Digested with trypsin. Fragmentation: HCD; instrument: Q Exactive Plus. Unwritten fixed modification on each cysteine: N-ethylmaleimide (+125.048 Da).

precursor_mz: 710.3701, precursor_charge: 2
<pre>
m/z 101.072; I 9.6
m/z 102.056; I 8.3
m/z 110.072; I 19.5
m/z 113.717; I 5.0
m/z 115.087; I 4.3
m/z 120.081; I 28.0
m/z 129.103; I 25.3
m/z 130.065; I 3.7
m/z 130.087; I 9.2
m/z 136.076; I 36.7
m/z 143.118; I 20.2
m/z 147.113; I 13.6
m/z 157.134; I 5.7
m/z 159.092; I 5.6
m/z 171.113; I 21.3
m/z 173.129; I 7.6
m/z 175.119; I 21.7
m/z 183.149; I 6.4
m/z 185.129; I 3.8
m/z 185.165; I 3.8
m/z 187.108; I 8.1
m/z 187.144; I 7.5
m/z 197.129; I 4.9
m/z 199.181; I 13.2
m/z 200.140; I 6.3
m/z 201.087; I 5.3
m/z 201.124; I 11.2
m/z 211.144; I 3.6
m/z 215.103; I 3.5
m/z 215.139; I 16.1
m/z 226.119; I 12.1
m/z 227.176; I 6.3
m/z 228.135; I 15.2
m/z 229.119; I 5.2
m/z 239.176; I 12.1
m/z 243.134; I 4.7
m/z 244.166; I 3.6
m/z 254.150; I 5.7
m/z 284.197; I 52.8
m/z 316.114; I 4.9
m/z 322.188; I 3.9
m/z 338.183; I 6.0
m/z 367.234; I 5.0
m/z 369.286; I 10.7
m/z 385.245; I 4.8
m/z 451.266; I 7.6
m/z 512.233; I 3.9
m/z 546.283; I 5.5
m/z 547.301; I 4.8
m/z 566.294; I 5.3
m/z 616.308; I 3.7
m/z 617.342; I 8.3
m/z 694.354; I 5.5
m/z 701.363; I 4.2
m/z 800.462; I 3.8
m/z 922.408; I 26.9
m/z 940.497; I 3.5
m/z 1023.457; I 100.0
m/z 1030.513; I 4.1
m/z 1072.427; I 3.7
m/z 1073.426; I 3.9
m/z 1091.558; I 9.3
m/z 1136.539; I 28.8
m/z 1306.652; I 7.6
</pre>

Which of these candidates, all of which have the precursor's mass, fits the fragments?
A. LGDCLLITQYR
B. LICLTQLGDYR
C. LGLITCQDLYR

Final answer: C, LGLITCQDLYR. Count of matched b and y ions: 4 for A, 4 for B and 12 for C.

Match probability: 99%
Ion assignments: 101.072 Imm-Q, 136.076 Imm-Y, 143.118 a2, 171.113 b2, 175.119 y1, 187.144 int(IT-CO), 197.129 int(IT-H2O), 199.181 int(LI-CO), 201.124 int(DL-CO), 215.139 int(IT), 227.176 int(LI), 229.119 int(DL), 284.197 b3, 338.183 y2, 385.245 int(GLIT), 451.266 y3, 512.233 y7^2+, 566.294 y4, 616.308 y9-H2O^2+, 694.354 y5, 701.363 precursor-H2O^2+, 922.408 y6, 1023.457 y7, 1136.539 y8, 1306.652 y10